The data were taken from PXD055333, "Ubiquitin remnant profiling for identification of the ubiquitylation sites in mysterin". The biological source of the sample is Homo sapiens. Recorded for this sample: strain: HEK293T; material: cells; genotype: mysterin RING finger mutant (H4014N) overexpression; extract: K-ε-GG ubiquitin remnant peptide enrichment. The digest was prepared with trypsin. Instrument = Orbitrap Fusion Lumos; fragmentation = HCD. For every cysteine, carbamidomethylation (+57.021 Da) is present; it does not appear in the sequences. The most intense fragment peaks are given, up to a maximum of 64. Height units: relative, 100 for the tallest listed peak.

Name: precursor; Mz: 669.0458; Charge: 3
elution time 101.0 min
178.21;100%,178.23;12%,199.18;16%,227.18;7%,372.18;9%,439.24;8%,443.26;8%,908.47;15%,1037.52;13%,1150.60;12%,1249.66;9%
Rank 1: ILSSIK[+114.0429]VLEGFLDIDTK (prob. 0.90)
Modified residues: a diglycine remnant of ubiquitin on K6
Elemental formula: C91H153N21O29
Share of listed intensity explained: 38%
Cleavages seen: 5 of 16
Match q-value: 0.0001
From protein: Nonsense-mediated mRNA decay factor SMG8 (SMG8, Q8ND04)
Residues: 478-494
Taxon: Homo sapiens
Measured neutral mass: 2004.116 Da
Residues the ladder does not order: S3-K6, G10-K17
Fragment assignments:
199.18 → a2
908.47 → y8
1037.52 → y9
1150.60 → y10
1249.66 → y11
443.26 → internal SIK[+114.0429]
227.18 → b2